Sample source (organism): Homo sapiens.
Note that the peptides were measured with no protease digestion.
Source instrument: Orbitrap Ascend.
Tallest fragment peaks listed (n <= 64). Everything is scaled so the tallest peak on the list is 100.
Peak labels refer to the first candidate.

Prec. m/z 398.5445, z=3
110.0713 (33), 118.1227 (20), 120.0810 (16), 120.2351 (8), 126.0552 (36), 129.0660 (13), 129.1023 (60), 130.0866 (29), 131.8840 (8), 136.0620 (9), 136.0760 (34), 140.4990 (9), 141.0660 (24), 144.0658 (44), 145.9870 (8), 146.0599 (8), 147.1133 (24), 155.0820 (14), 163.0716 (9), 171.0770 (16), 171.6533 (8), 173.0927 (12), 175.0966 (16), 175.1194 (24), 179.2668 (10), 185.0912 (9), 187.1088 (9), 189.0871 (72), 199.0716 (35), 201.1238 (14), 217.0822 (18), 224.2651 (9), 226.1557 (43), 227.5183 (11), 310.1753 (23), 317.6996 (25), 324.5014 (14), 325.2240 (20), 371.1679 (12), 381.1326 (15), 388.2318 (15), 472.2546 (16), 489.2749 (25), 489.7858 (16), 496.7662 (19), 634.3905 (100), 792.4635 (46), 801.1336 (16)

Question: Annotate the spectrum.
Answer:
129.1023: y1-H2O
130.0866: y1-NH3
136.0760: immonium Y
147.1133: y1
155.0820: internal TA-H2O
173.0927: internal TA
189.0871: a2
199.0716: b2-H2O
217.0822: b2
226.1557: internal PK
310.1753: y2
317.6996: y5++
325.2240: internal PKV
489.2749: y9++
634.3905: y5
792.4635: y7

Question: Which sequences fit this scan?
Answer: DTANGTPKVYK
Certainty: 99%

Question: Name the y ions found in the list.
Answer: y1, y2, y5, y7 and y9.